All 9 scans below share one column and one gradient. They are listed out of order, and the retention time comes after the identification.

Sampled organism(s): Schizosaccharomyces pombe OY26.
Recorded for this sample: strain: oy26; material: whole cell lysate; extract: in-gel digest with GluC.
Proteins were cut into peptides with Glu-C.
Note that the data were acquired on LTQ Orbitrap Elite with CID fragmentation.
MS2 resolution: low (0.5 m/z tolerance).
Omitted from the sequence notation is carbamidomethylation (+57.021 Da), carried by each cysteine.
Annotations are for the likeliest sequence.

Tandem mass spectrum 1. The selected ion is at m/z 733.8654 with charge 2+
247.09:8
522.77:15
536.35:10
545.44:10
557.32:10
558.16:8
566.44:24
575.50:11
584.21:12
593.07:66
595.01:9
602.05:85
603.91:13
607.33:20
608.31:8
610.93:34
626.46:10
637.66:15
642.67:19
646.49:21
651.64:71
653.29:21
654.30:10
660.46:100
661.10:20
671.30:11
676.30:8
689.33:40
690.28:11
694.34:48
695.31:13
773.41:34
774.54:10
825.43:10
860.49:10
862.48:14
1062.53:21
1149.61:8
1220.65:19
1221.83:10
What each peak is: 660.46 -> b14^2, 694.34 -> b7, 773.41 -> y8, 610.93 -> b13^2, 1062.53 -> b11, 607.33 -> b6, 1220.65 -> b13, 862.48 -> b9, 695.31 -> b7+i, 575.50 -> b12^2, 860.49 -> y9, 774.54 -> y8+i, 1221.83 -> b13+i, 1149.61 -> b12, 676.30 -> y7 or b7-H2O, 608.31 -> b6+i, 247.09 -> y2
Possible peptides:
1) HQGGNLSPASLSAVE (prob. 99%)
tR = 72.1 min

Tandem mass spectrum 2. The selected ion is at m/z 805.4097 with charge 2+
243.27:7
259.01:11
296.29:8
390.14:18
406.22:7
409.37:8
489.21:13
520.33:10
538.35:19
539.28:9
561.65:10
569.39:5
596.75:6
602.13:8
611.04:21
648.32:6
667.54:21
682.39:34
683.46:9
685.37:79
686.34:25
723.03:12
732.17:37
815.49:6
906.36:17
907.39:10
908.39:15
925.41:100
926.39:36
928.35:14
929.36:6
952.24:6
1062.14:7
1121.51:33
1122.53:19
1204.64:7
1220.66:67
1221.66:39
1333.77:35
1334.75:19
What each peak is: 925.41 -> b8, 685.37 -> y6, 1220.66 -> b11, 1221.66 -> b11+i, 732.17 -> b13^2, 926.39 -> b8+i, 1333.77 -> b12, 682.39 -> b6, 1121.51 -> b10, 686.34 -> y6+i, 611.04 -> b11^2, 1122.53 -> b10+i, 1334.75 -> b12+i, 390.14 -> y3, 908.39 -> b8-NH3, 928.35 -> y8, 489.21 -> y4, 723.03 -> b13-H2O^2, 259.01 -> y2-H2O, 683.46 -> b6+i, 1204.64 -> y10, 406.22 -> b4, 929.36 -> y8+i, 569.39 -> b5
Possible peptides:
1) GGYKYLDQPVVLEE (prob. 99%)
tR = 88.6 min

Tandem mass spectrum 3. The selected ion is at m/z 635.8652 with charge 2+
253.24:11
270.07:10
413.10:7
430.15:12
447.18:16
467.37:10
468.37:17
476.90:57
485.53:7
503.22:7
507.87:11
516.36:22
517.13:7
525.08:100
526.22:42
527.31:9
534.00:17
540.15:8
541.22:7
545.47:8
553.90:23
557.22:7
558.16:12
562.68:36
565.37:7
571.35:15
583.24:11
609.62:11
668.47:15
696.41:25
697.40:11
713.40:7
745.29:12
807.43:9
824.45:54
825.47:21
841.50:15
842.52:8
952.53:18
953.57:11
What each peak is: 476.90 -> b8^2, 824.45 -> b7, 562.68 -> b10^2, 696.41 -> b6, 825.47 -> b7+i, 952.53 -> b8, 534.00 -> b9^2, 447.18 -> y4, 745.29 -> y7, 430.15 -> y4-NH3, 558.16 -> y5-NH3, 253.24 -> b2-NH3, 953.57 -> b8+i, 583.24 -> b5, 697.40 -> b6+i, 270.07 -> b2, 807.43 -> b7-NH3, 557.22 -> y5-H2O, 565.37 -> b5-H2O
Possible peptides:
1) LRQKGLQKNGE (prob. 99%)
tR = 27.6 min

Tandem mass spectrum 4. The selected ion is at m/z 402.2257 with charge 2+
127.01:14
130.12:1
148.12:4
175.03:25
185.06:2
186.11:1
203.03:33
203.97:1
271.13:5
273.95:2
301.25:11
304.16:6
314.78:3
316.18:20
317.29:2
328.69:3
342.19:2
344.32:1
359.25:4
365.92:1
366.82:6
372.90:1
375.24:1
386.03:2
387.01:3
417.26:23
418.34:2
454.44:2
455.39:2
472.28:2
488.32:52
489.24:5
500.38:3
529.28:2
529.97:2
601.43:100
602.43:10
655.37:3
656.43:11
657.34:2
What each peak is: 601.43 -> y5, 488.32 -> y4, 203.03 -> b2, 175.03 -> a2, 417.26 -> y3, 316.18 -> b3, 301.25 -> y5^2, 656.43 -> b6, 602.43 -> y5+i, 304.16 -> y2, 366.82 -> y6^2, 489.24 -> y4+i, 359.25 -> a4, 148.12 -> y1, 500.38 -> b5, 328.69 -> b6^2, 418.34 -> y3+i, 657.34 -> b6+i
Possible peptides:
1) AMLALRE (prob. 99%)
tR = 63.0 min

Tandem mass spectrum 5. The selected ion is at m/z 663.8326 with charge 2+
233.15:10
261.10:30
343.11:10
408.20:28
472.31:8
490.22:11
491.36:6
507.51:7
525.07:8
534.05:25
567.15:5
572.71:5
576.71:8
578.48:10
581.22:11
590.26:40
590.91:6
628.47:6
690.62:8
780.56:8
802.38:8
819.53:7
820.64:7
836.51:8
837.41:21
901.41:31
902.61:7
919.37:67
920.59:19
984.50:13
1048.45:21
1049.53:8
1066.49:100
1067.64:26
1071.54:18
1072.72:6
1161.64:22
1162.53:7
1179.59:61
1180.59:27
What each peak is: 1066.49 -> b11, 919.37 -> b10, 1179.59 -> b12, 590.26 -> y5-H2O, 901.41 -> b10-H2O, 261.10 -> y2, 408.20 -> y3, 1180.59 -> b12+i, 1067.64 -> b11+i, 1161.64 -> b12-H2O, 837.41 -> y8, 1048.45 -> b11-H2O, 1071.54 -> y10, 984.50 -> y9, 490.22 -> b5, 343.11 -> b4, 1049.53 -> b11-H2O+i, 472.31 -> b5-H2O, 780.56 -> y7, 802.38 -> b9-H2O, 1162.53 -> b12-H2O+i, 1072.72 -> y10+i
Possible peptides:
1) ALASFGDGTVFIE (prob. 99%)
tR = 117.3 min

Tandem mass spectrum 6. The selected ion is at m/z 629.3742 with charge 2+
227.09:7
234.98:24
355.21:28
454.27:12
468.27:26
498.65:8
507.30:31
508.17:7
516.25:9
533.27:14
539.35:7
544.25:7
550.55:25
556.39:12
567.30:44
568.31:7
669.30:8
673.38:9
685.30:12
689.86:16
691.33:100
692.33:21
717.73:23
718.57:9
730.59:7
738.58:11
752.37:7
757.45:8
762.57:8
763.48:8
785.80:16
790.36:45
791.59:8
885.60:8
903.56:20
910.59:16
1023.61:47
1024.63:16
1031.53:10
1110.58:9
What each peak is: 691.33 -> y7, 1023.61 -> b10, 790.36 -> y8, 567.30 -> b5, 507.30 -> y10-H2O^2, 355.21 -> b3, 468.27 -> b4, 234.98 -> y2, 692.33 -> y7+i, 903.56 -> y9, 1024.63 -> b10+i, 910.59 -> b9, 1031.53 -> y10, 1110.58 -> b11, 516.25 -> y10^2, 673.38 -> y7-H2O, 885.60 -> y9-H2O, 752.37 -> b7, 227.09 -> b2, 568.31 -> b5+i, 539.35 -> a5
Possible peptides:
1) IIQLVGKSALSE (prob. 99%)
tR = 79.6 min

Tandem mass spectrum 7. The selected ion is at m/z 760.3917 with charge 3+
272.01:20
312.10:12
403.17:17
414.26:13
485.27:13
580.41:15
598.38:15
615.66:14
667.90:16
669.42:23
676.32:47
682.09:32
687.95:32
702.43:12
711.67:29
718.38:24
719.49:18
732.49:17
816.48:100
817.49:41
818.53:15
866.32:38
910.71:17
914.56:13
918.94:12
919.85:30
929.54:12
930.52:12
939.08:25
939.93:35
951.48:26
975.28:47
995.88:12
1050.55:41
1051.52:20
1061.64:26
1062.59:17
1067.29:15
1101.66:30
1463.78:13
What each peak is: 816.48 -> y7, 676.32 -> b11^2, 817.49 -> y7+i, 1050.55 -> b8, 687.95 -> b17^3, 1101.66 -> y10, 711.67 -> b18^3 or y18-H2O^3, 951.48 -> b7, 939.08 -> y16^2, 272.01 -> b2-H2O, 1051.52 -> b8+i, 403.17 -> b3, 910.71 -> b15^2, 732.49 -> b12^2, 615.66 -> y11^2, 1463.78 -> b12, 929.54 -> y8, 702.43 -> y6-NH3, 995.88 -> y17^2
Possible peptides:
1) [Acetyl]-SCIFCKIVKGDIPCVKLAE (prob. 99%)
tR = 109.1 min

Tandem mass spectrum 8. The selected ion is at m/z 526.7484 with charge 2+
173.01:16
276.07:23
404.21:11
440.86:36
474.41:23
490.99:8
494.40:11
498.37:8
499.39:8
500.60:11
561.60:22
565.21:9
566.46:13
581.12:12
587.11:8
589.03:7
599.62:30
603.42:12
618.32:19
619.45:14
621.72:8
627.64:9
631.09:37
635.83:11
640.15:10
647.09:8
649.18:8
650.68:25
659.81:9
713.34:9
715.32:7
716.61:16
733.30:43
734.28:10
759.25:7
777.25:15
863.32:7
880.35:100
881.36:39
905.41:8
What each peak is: 880.35 -> y7, 733.30 -> y6, 881.36 -> y7+i, 440.86 -> y7^2, 276.07 -> y2, 618.32 -> y5, 173.01 -> b2, 777.25 -> b7, 404.21 -> y3, 734.28 -> y6+i, 649.18 -> b6, 905.41 -> b8, 715.32 -> y6-H2O, 759.25 -> b7-H2O, 863.32 -> y7-NH3
Possible peptides:
1) TAFDDVQKE (prob. 99%)
tR = 54.5 min

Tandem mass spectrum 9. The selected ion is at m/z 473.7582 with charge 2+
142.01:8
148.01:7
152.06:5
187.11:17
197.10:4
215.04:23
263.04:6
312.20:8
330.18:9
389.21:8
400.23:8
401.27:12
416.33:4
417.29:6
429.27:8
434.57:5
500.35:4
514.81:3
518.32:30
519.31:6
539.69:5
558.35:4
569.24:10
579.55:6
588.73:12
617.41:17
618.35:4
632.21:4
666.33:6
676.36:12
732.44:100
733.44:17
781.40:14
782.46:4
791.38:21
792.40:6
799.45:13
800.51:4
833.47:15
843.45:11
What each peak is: 732.44 -> y6, 518.32 -> y4, 215.04 -> b2, 733.44 -> y6+i, 187.11 -> a2, 617.41 -> y5, 833.47 -> y7, 781.40 -> b7-H2O, 799.45 -> b7, 401.27 -> a4, 330.18 -> b3, 389.21 -> y3, 312.20 -> b3-H2O, 429.27 -> b4, 148.01 -> y1, 417.29 -> y7^2, 519.31 -> y4+i, 197.10 -> b2-H2O, 500.35 -> y4-H2O, 558.35 -> b5, 800.51 -> b7+i, 618.35 -> y5+i
Possible peptides:
1) LTDVEKLE (prob. 99%)
tR = 60.4 min